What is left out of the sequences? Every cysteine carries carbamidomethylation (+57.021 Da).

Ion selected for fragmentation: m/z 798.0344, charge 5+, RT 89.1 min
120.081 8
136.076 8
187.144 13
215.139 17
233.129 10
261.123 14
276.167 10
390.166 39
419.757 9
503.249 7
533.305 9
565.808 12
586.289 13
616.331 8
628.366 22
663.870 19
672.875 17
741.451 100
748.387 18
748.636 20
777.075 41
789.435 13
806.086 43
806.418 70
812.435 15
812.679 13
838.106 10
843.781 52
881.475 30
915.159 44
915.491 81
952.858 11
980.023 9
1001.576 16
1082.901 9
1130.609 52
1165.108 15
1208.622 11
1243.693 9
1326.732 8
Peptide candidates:
1. KGELSIIPYEITLLSPCLHMLPHLHFGLKDKETR	0.90
Modified residues: only the fixed ones
Molecular formula: C182H293N47O49S2
Explained intensity: 89%
Source protein: Lysine--tRNA ligase (KARS1, Q15046)
Neutral mass: 3985.136 Da
Assignments:
m/z 741.451: b7
m/z 915.491: y23(3+) 13C
m/z 806.418: y20(3+) 13C
m/z 843.781: y21(3+)
m/z 1130.609: b10
m/z 915.159: y23(3+)
m/z 806.086: y20(3+)
m/z 777.075: y19(3+)
m/z 390.166: int(PYE)
m/z 881.475: y22(3+)
m/z 628.366: b6
m/z 663.870: b12-H2O(2+)
m/z 215.139: int(IT)
m/z 672.875: b12(2+)
m/z 1001.576: b9
m/z 1165.108: y19(2+)
m/z 261.123: int(PY)
m/z 187.144: int(IT-CO)
m/z 789.435: y13(2+)
m/z 565.808: b10(2+)
m/z 952.858: y24(3+)
m/z 1208.622: y20(2+)
m/z 276.167: y2
m/z 233.129: int(PY-CO)
m/z 419.757: b8(2+)
m/z 980.023: y16(2+)
m/z 533.305: y4
m/z 1243.693: b11
m/z 120.081: immonium F
m/z 136.076: immonium Y
m/z 1326.732: b12-H2O
m/z 503.249: int(IPYE)

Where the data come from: This one is from Homo sapiens. The sample: strain: Jurkat; extract: K-GG peptide immunoprecipitation; method: SILAC triple labelling (light/medium/heavy), basic reversed-phase fractionation; fraction: basic reversed-phase fraction 5. Protein digestion was performed with trypsin. The spectra were recorded with HCD fragmentation.